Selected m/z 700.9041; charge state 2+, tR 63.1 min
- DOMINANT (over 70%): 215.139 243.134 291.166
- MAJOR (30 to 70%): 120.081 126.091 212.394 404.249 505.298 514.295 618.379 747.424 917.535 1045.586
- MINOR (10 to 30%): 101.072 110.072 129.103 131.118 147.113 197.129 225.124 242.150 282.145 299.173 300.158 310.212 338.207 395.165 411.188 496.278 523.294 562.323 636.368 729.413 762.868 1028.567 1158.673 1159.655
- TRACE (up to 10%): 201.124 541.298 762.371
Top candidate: ELIQK[Acetyl]ELTIGSK
Estimated confidence: 0.99
Modified residues: acetylation on K5
Elemental formula: C62H109N15O21
Monoisotopic mass: 1399.7922 Da
Precursor error: +1.0 ppm
Matched intensity: 76%
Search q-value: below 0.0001
Neutral mass: 1399.794 Da
Order not shown by the fragments: E1-L2, G10-S11
Annotation: Q immonium (101.072); K(ac)-NH3 immonium (126.091); y1-H2O (129.103); y1 (147.113); a2 (215.139); b2-H2O (225.124); int(IQ) (242.150); b2 (243.134); y3 (291.166); int(QK[Acetyl]) (299.173); b3-H2O (338.207); y4 (404.249); y5 (505.298); y9-H2O^2 (514.295); y9^2 (523.294); int(IQK[Acetyl]E) (541.298); y6 (618.379); b5-H2O (636.368); y7-H2O (729.413); y7 (747.424); y8 (917.535); y9-NH3 (1028.567); y9 (1045.586); y10 (1158.673)

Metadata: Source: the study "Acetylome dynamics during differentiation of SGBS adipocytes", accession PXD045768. Taxonomy: Homo sapiens. Conditions of this sample: strain: SGBS; material: differentiating adipocytes (cells); treatment: adipogenic differentiation; extract: acetyl-lysine immunoaffinity enriched peptides. The enzyme used for digestion was trypsin. Mass spectrometer: Q Exactive HF.